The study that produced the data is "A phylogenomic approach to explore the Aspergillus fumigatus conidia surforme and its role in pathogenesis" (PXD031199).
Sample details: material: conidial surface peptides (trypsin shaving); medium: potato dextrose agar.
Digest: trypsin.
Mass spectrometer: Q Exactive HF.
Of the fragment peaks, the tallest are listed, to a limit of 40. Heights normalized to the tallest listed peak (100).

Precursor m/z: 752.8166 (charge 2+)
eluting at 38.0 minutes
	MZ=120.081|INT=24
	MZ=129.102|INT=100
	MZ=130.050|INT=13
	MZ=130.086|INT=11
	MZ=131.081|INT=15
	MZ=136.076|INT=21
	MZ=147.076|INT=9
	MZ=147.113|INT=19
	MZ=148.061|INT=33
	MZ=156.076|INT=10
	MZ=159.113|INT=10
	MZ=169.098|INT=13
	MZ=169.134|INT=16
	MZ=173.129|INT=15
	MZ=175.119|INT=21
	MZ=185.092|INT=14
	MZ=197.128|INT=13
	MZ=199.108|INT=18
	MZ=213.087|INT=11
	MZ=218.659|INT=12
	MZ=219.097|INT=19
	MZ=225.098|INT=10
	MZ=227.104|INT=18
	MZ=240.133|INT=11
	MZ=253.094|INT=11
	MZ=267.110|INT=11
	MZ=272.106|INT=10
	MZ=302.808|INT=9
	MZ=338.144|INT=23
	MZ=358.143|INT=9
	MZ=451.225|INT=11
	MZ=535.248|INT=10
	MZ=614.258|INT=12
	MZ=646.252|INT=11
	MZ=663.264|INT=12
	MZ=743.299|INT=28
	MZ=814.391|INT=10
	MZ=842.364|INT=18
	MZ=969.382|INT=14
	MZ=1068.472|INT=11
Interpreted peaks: 148.06 = y(1) +E, 219.10 = y(2) +A, 663.26 = y(6), 197.13 = b(2) +VP, 842.36 = b(7), 1068.47 = b(9) +PE, 130.05 = y(1)-H2O, 169.13 = a(2), 358.14 = internal-PEM, 614.26 = internal-PTYDH, 743.30 = internal-PTYDHE, 136.08 = imm Y
Possible sequences:
  VPTYDHEPEMSAE | 0.85
  anything else | 0.15
Modifications: none
Precursor mass error: -0.1 ppm
Share of listed intensity explained: 31%
Bond coverage: 5 of 12
Cleavage: one end was not made by the enzyme